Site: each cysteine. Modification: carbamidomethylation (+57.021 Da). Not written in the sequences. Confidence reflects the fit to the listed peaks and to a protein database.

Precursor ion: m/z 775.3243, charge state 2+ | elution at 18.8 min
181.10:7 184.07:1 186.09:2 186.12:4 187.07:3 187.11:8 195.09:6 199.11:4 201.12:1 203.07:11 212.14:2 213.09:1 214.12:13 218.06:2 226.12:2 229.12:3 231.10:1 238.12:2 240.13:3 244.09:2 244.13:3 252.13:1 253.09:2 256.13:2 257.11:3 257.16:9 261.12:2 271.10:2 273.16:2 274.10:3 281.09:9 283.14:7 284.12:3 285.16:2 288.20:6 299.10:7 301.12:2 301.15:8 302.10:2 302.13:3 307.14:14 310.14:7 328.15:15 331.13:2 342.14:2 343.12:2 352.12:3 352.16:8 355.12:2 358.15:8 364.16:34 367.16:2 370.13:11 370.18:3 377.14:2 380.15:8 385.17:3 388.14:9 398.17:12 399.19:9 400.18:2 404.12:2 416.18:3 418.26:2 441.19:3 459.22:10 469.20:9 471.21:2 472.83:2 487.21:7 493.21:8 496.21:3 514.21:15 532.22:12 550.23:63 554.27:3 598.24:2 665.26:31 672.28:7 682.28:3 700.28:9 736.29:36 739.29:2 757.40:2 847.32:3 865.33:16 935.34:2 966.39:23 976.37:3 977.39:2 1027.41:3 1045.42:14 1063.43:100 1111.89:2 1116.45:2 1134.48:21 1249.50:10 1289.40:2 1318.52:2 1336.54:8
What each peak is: 307.14 is y2 +CK, 364.16 is y3 +G, 493.21 is y4 +E, 550.23 is y5 +G, 665.26 is y6 +D, 736.29 is y7 +A, 865.33 is y8 +E, 966.39 is y9 +T, 1063.43 is y10 +P, 532.22 is y10^2+, 1134.48 is y11 +A, 1249.50 is y12 +D, 1336.54 is y13 +S, 214.12 is b3 +GGV, 301.15 is b4 +S, 416.18 is b5 +D, 487.21 is b6 +A, 847.32 is y8-H2O, 1045.42 is y10-H2O, 1116.45 is y11-H2O, 1318.52 is y13-H2O, 283.14 is b4-H2O, 398.17 is b5-H2O, 469.20 is b6-H2O, 186.12 is a3, 273.16 is a4, 459.22 is a6, 181.10 is int. PT-H2O, 187.07 is int. DA, 187.11 is int. VS, 199.11 is int. PT, 203.07 is int. SD, 213.09 is int. TE-H2O, 218.06 is int. GC, 226.12 is int. GVS-H2O, 231.10 is int. TE, 244.09 is int. ADG, 244.13 is int. GVS, 274.10 is int. SDA, 284.12 is int. DAP, 302.10 is int. DGE, 302.13 is int. VSD, 310.14 is int. PTE-H2O, 328.15 is int. PTE, 385.17 is int. DAPT, 399.19 is int. APTE, 404.12 is int. GEGC, 514.21 is int. PTEAD
Potential peptides:
  GGVSDAPTEADGEGCK - 0.99
Elemental formula: C60H96N18O28S; Theoretical neutral mass: 1548.6362 Da; Precursor error: -1.4 ppm; Cleavages seen: 12 of 15; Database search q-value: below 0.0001; Protein: BRCT domain-containing protein (LMXM_17_0410, E9AR10); Position in protein: 89-104; Neutral mass: 1548.634 Da; Order not fixed by the main ion series: G1-V3, C15-K16

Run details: Sample species: Leishmania mexicana MHOM/GT/2001/U1103. Recorded for this sample: strain: MHOM/GT/2001/U1103 Cas9 T7; material: flagellar skeletons (axonemes) of promastigotes; genotype: parental (Cas9 T7); extract: detergent- and salt-insoluble flagellar skeleton fraction. Enzymatic digestion was performed using trypsin. Run on Q Exactive, fragmented with HCD.